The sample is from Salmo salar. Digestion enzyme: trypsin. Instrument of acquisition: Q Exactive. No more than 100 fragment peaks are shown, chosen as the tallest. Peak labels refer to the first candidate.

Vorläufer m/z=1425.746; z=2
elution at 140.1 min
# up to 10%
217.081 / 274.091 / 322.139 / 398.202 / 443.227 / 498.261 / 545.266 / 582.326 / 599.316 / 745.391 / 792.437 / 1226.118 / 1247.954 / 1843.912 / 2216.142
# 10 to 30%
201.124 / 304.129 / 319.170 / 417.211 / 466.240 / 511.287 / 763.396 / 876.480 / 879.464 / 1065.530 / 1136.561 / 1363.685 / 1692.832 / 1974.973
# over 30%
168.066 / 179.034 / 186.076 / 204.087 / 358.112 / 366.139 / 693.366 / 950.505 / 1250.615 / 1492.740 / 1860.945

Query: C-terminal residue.
Arginine, i.e. R.

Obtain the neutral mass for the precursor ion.
Multiplying (m/z − 1.00728) by 2 gives a neutral mass of 2849.477 Da.

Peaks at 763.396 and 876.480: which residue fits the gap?
The difference is 113.084, which corresponds to leucine or isoleucine (L/I), residue mass 113.084.

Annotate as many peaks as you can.
* 201.124 = int SL
* 304.129 = b3-H2O
* 319.170 = y3
* 322.139 = b3
* 417.211 = b4-H2O
* 466.240 = y4
* 693.366 = y6
* 745.391 = b8-H2O
* 763.396 = b8
* 792.437 = y7
* 876.480 = b9
* 879.464 = y8
* 950.505 = y9
* 1065.530 = y10
* 1136.561 = y11
* 1250.615 = y12
* 1363.685 = y13
* 1492.740 = y14
* 1692.832 = y16
* 1843.912 = y18-NH3
* 1860.945 = y18
* 1974.973 = y19
* 2216.142 = y22

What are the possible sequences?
{"AYSLLSGALNPASLEINADASVNIFGSR": 0.90}

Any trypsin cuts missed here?
Missed sites: 0.

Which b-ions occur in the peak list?
b3, b8 and b9.

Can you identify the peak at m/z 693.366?
Identity of m/z 693.366: y6 - the last 6 residues (NIFGSR), charge 1+.

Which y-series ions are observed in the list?
y3, y4, y6, y7, y8, y9, y10, y11, y12, y13, y14, y16, y18, y19 and y22.